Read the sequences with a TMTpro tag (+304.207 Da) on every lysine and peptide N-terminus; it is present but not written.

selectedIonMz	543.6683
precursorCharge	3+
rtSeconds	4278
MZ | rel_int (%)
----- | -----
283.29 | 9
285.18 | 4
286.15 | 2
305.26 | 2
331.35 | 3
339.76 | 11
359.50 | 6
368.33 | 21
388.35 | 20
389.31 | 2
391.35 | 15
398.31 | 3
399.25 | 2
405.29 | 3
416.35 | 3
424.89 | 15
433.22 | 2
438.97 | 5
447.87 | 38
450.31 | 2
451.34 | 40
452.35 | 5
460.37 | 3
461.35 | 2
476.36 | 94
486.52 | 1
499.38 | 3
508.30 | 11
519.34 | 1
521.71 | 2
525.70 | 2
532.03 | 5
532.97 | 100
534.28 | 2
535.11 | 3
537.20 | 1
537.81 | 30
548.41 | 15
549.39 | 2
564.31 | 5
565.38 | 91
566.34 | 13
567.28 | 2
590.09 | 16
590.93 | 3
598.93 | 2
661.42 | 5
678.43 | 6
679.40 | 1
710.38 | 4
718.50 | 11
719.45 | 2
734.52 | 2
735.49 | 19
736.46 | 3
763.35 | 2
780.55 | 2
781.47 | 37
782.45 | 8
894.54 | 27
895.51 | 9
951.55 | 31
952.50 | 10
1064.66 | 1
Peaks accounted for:
* 451.34 = y1+
* 565.38 = y2+
* 283.29 = y2++
* 678.43 = y3+
* 339.76 = y3++
* 735.49 = y4+
* 368.33 = y4++
* 424.89 = y5++
* 460.37 = y6++
* 710.38 = b3+
* 781.47 = b4+
* 391.35 = b4++
* 894.54 = b5+
* 447.87 = b5++
* 951.55 = b6+
* 476.36 = b6++
* 1064.66 = b7+
* 532.97 = b7++
* 590.09 = b8++
* 548.41 = y2-NH3+
* 661.42 = y3-NH3+
* 718.50 = y4-NH3+
* 438.97 = b5-H2O++
* 508.30 = y7-NH3++ or y7-H2O++
* 537.81 = precursor-H2O+++
* 452.35 = y1+ iso1
* 549.39 = y2-NH3+ iso1
* 566.34 = y2+ iso1
* 679.40 = y3+ iso1
* 719.45 = y4-NH3+ iso1
* 736.46 = y4+ iso1
* 782.45 = b4+ iso1
* 895.51 = b5+ iso1
* 952.50 = b6+ iso1
What it could be: {"YELAIGLNK": 0.99}
Calculated mass: 1627.9794 Da
Backbone bonds with an ion: 6 of 8
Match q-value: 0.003
Taxon: Drosophila melanogaster

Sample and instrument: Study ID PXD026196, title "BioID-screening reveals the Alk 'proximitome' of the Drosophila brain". Source species: Drosophila melanogaster. Experimental condition: material: larval brain; extract: streptavidin pull-down of biotinylated proteins. The peptides result from digestion with trypsin. The instrument in this experiment was Orbitrap Fusion Lumos; ions were fragmented by CID. Fragment masses are of low resolution, good to about 0.5 m/z.